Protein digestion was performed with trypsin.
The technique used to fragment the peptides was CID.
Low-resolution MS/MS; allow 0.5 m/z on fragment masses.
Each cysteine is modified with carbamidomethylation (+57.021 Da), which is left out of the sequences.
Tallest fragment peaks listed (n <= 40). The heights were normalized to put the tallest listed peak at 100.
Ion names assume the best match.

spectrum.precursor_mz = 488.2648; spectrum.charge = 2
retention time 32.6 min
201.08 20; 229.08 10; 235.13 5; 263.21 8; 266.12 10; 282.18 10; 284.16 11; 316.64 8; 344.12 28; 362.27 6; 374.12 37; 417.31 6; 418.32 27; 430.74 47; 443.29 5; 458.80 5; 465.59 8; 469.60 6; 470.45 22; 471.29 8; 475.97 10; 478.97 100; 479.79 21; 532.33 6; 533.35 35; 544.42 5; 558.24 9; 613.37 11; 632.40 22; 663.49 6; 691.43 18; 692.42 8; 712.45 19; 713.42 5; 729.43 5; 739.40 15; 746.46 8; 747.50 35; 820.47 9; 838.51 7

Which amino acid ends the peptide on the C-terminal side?
Arginine, R.

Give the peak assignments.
{"y2 +PR[Label:13C(6)15N(4)]": 282.18, "y3 +K[Label:13C(6)15N(2)]": 418.32, "y4 +D": 533.35, "y5 +V": 632.40, "y5++": 316.64, "y6 +D": 747.50, "y6++": 374.12, "y7++ +L": 430.74, "b2 +DL": 229.08, "b3 +D": 344.12, "b4 +V": 443.29, "b5 +D": 558.24, "y6-H2O": 729.43, "a2": 201.08, "p-H2O++": 478.97}

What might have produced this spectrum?
DLDVDK[Label:13C(6)15N(2)]PR[Label:13C(6)15N(4)] (99%)